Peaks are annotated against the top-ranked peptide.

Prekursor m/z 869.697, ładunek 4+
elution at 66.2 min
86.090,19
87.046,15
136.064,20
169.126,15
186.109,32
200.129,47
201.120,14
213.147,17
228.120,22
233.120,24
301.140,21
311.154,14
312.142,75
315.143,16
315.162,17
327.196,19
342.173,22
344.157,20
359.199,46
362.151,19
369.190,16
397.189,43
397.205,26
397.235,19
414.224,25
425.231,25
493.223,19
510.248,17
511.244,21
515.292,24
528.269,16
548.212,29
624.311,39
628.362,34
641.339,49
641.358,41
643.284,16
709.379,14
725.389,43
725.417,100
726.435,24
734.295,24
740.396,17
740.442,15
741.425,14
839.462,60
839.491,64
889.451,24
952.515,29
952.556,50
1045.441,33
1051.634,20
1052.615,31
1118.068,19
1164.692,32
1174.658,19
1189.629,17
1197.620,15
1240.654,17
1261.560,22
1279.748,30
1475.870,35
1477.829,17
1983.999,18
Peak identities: 359.199 y3+, 515.292 y5+, 628.362 y6+, 725.417 y7+, 839.462 y8+, 952.556 y9+, 1051.634 y10+, 1164.692 y11+, 1279.748 y12+, 327.196 b3+, 414.224 b4+, 528.269 b5+, 641.358 b6+, 740.442 b7+, 342.173 y3-NH3+, 511.244 b5-NH3+, 397.205 int GEPI
Peptide matches:
1. [Carbamidomethyl]-GIVSNIVPVADMPYTADGEPIDIVLNPLGVPSR, 0.35

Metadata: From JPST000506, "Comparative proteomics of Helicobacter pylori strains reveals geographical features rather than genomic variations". Digest: trypsin.